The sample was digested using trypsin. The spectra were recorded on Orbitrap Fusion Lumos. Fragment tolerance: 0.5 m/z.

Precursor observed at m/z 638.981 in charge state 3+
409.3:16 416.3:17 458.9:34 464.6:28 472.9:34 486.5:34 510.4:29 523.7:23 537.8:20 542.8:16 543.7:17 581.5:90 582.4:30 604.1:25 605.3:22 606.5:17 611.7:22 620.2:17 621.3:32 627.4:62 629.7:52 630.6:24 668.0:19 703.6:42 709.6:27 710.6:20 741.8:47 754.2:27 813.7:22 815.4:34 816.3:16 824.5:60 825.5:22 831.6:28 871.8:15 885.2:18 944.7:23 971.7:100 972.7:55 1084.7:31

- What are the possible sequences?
  EKVNNM(+15.99)VLFDQATFDK
Confidence: 99%

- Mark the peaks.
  {"409.3": "y3", "510.4": "y4", "581.5": "y5", "709.6": "y6", "824.5": "y7", "971.7": "y8", "486.5": "y8^2+", "1084.7": "y9", "542.8": "y9^2+", "831.6": "b7", "416.3": "b7^2+", "944.7": "b8", "472.9": "b8^2+", "604.1": "b10^2+", "668.0": "b11^2+", "703.6": "b12^2+", "754.2": "b13^2+", "885.2": "b15^2+", "813.7": "b7-H2O", "582.4": "y5 13C", "825.5": "y7 13C", "972.7": "y8 13C"}

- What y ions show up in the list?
  y3, y4, y5, y6, y7, y8 and y9.

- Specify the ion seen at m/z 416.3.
  The signal at m/z 416.3 is annotated b7^2+: the first 7 residues (EKVNNMV), charge 2+.

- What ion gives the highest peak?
  Peak m/z 971.7 -> y8: the last 8 residues (FDQATFDK), charge 1+.